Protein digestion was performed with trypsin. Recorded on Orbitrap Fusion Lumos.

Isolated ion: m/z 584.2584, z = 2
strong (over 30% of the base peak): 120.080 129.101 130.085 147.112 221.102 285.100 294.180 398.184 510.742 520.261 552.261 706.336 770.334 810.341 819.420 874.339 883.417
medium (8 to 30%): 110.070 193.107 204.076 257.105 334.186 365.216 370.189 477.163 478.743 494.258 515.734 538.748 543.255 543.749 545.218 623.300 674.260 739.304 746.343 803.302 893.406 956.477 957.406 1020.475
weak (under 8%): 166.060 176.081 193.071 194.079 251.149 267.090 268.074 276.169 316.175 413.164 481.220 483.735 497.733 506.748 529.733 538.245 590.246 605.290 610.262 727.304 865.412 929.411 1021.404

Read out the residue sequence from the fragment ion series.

The precursor ion (m/z 584.2584, charge 2+) has a neutral mass of 1166.502 Da.

y-ion ladder, read starting at the C-terminus, from H2O plus a proton (19.018):
y1 147.112: +128.094 = K
y2 294.180: +147.068 = F
y3 365.216: +71.036 = A
y4 494.258: +129.042 = E
y5 623.300: +129.042 = E
y6 770.334: +147.034 = M(+15.99)
y7 883.417: +113.083 = L/I
y8 1020.475: +137.058 = H
Step from the final y ion to the whole peptide (MH+): 147.03 = M(+15.99)

b series, read from the N-terminus, beginning at a proton (1.007):
b2 285.100: +284.093 = possibly H + M(+15.99) (order not shown)
b3 398.184: +113.084 = L/I
b4 545.218: +147.034 = M(+15.99)
b5 674.260: +129.042 = E
b6 803.302: +129.042 = E
b7 874.339: +71.037 = A
b8 1021.404: +147.065 = F
Going from the last b ion to the whole peptide (MH+ minus water): 128.09 = K

It matches M(+15.99)HIM(+15.99)EEAFK, which is 1166.510 Da by calculation. The ladders do not distinguish L from I.

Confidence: 99%
Annotated peaks: 552.261 = precursor-CH4SO++; 221.102 = b2-CH4SO+; 819.420 = y7-CH4SO+; 285.100 = b2+; 706.336 = y6-CH4SO+; 883.417 = y7+; 147.112 = y1+; 120.080 = imm F; 294.180 = y2+; 129.101 = y1-H2O+; 398.184 = b3+; 770.334 = y6+; 810.341 = b7-CH4SO+; 510.742 = y8++; 874.339 = b7+; 130.085 = y1-NH3+; 365.216 = y3+; 334.186 = b3-CH4SO+; 803.302 = b6+; 739.304 = b6-CH4SO+; 623.300 = y5+; 478.743 = y8-CH4SO++; 494.258 = y4+; 257.105 = a2+; 956.477 = y8-CH4SO+; 110.070 = imm H; 1020.475 = y8+; 674.260 = b5+; 957.406 = b8-CH4SO+; 370.189 = a3+; 545.218 = b4+; 477.163 = internal-M(+15.99)EEA; 267.090 = b2-H2O+; 610.262 = b5-CH4SO+; 276.169 = y2-H2O+; 481.220 = b4-CH4SO+; 1021.404 = b8+; 865.412 = y7-H2O+; 605.290 = y5-H2O+; 251.149 = internal-HI